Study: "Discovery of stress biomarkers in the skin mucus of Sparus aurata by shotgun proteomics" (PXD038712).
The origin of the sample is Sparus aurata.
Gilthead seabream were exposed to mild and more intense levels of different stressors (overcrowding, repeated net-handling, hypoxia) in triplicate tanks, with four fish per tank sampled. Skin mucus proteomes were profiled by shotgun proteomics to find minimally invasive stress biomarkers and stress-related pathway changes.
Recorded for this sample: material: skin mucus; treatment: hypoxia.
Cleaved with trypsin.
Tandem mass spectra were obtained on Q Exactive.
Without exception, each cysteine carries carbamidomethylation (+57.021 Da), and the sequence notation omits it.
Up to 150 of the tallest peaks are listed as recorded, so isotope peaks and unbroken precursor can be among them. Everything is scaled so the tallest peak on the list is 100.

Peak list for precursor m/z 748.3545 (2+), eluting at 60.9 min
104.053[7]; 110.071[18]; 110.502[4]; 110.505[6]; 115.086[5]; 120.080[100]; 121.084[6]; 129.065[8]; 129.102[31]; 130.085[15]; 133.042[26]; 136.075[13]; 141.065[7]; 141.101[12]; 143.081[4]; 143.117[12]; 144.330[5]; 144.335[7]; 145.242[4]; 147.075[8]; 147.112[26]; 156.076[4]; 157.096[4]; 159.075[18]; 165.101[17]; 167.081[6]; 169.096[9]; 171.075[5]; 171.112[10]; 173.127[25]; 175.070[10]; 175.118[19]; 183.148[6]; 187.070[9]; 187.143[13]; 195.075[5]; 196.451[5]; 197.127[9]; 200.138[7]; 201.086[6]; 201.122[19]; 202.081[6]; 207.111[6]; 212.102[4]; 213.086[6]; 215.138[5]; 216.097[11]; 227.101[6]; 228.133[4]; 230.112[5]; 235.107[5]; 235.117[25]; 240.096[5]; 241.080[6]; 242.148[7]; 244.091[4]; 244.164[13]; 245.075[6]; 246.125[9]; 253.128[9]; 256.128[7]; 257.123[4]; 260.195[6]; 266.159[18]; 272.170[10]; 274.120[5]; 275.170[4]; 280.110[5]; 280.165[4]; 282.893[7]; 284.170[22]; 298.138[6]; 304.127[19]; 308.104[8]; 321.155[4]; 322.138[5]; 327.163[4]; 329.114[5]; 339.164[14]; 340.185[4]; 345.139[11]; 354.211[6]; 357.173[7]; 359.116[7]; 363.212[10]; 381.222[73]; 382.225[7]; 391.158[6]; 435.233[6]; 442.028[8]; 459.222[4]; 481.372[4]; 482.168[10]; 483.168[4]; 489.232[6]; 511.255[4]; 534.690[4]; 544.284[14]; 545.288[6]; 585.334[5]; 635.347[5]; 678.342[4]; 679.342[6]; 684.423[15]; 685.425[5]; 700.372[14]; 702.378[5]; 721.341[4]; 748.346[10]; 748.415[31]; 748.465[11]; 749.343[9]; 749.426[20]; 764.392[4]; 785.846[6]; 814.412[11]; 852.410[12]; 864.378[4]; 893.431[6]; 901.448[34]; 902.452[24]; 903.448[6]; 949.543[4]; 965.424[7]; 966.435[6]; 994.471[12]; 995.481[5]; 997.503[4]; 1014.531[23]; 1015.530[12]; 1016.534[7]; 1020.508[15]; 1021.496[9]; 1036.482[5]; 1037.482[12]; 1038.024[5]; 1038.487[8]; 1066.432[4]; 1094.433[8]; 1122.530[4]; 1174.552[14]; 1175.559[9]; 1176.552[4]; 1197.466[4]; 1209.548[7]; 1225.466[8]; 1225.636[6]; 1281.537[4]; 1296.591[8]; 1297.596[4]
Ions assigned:
147.112 → y1 +K
284.170 → y2 +H
381.222 → y3 +P
544.284 → y4 +Y
700.372 → y6 +GV
814.412 → y7 +N
901.448 → y8 +S
1014.531 → y9 +L
1174.552 → y10 +C
175.070 → b2 +SS
322.138 → b3 +F
482.168 → b4 +C
129.102 → y1-H2O
130.085 → y1-NH3
266.159 → y2-H2O
363.212 → y3-H2O
997.503 → y9-NH3
304.127 → b3-H2O
147.075 → a2
748.346 → precursor^2
110.071 → H immonium
120.080 → F immonium
133.042 → C(cam) immonium
136.075 → Y immonium
121.084 → F immonium 13C
382.225 → y3 13C
483.168 → b4 13C
545.288 → y4 13C
902.452 → y8 13C
903.448 → y8 13C2
1015.530 → y9 13C
1016.534 → y9 13C2
1175.559 → y10 13C
Likeliest peptide: SSFCLSNGVYPHK [99%]
Mods: only the fixed ones
Molecular formula: C66H98N18O20S
Mass error: +1.3 ppm
Matched intensity: 41%
Bond coverage: 10 of 12
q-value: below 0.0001
Neutral mass: 1494.694 Da
Order not fixed by the main ion series: G8-V9